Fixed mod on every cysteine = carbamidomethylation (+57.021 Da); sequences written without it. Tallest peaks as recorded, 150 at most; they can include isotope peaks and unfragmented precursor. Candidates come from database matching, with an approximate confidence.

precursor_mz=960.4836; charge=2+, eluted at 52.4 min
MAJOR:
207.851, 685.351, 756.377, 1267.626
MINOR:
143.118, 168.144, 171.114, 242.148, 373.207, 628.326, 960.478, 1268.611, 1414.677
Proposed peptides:
  VAATYFPDWLAGPGTPEK 90%
Molecular formula: C91H130N20O26; Theoretical neutral mass: 1918.9465 Da; Precursor mass error: +3.2 ppm; Explained intensity: 77%; Organism: Amycolatopsis mediterranei; Order taken from the database: V1-A2, T4-Y5, P7-L10, P13-T15, P16-K18
Fragment assignments: 1267.63 = y12; 685.35 = y7; 756.38 = y8; 960.48 = parent²⁺; 628.33 = y6; 373.21 = y3; 1414.68 = y13; 242.15 = b3; 171.11 = b2; 143.12 = a2

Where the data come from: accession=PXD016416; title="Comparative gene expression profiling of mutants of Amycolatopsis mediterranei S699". The sample under study is from Amycolatopsis mediterranei S699. Conditions of this sample: material: cells. Enzyme: trypsin. Instrument used: Q Exactive.